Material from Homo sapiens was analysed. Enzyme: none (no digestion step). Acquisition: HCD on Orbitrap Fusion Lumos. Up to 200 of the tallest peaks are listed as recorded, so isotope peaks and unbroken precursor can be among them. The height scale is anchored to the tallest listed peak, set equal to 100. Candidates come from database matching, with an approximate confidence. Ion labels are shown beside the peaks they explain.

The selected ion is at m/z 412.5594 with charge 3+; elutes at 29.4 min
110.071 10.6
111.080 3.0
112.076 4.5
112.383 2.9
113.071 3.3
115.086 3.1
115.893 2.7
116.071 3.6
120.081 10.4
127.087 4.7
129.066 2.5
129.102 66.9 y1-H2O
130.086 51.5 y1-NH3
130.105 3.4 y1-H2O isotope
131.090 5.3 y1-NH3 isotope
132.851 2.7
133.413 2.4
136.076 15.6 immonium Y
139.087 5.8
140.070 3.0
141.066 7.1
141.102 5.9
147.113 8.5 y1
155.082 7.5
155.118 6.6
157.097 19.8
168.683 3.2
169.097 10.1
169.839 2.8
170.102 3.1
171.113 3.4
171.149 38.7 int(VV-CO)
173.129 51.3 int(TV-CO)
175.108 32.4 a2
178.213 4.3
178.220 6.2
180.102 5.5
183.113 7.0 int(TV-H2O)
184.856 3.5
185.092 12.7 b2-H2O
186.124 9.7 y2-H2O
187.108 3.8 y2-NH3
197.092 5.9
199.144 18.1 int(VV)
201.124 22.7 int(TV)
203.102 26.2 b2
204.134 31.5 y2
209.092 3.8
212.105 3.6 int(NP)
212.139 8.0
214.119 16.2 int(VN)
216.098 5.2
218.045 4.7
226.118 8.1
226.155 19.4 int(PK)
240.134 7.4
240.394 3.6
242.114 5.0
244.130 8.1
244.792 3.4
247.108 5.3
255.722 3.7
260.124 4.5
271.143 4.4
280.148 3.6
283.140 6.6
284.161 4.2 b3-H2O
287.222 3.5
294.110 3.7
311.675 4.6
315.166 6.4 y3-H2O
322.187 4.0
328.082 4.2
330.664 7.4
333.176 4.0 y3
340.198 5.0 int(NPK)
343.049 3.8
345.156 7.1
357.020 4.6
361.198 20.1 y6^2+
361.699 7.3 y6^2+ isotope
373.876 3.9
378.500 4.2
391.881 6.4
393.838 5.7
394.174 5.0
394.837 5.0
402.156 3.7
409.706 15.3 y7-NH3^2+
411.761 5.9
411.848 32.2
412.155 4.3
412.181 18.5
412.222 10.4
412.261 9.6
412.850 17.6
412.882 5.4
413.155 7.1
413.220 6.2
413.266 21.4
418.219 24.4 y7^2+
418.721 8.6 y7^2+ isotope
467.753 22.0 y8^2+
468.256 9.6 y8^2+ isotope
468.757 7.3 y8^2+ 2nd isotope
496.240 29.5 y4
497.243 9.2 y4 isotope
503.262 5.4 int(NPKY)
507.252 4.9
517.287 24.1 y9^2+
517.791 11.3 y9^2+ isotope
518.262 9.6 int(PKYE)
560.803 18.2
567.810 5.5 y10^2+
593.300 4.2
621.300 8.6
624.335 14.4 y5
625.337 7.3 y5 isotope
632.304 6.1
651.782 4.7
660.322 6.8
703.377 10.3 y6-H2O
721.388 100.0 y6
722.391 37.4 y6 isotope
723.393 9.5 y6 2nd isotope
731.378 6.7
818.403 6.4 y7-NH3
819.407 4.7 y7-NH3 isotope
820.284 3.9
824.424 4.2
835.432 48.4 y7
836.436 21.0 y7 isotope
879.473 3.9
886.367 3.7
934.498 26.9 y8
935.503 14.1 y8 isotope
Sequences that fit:
#1 TTVVNPKYEGK 0.99
Formula: C55H90N14O18 | Monoisotopic mass: 1234.6558 Da | Error: +0.5 ppm | Share of listed intensity explained: 64% | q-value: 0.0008 | From protein: Integrin beta-1 (ITGB1, P05556) | Residues: 788-798 | Species: Homo sapiens | Observed mass: 1234.656 Da | Order taken from the database: none